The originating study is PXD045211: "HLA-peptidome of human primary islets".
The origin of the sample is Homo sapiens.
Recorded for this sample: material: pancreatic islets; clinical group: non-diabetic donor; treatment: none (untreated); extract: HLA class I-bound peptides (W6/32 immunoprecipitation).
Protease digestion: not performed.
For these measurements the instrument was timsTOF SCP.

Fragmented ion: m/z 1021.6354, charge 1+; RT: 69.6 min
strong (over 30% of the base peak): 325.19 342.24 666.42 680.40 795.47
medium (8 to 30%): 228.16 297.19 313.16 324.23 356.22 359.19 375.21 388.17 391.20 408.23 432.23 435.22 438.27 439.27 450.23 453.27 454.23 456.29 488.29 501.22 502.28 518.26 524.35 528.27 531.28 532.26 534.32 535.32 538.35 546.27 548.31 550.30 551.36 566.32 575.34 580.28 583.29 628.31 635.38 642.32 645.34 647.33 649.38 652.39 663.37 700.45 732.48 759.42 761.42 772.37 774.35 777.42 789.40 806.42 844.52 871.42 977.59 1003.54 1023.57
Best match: ILEPLNPLL
Conf.: very high, 99%
Modified residues: none
Chemical formula: C49H84N10O13
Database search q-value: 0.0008
Neutral mass: 1020.628 Da
Labelled peaks:
  342.24 y3
  456.29 y4
  666.42 y6
  795.47 y7
  356.22 b3
  453.27 b4
  680.40 b6
  324.23 y3-H2O
  438.27 y4-H2O
  649.38 y6-NH3
  663.37 b6-NH3
  325.19 PLN internal
  454.23 EPLN internal
  535.32 PLNPL internal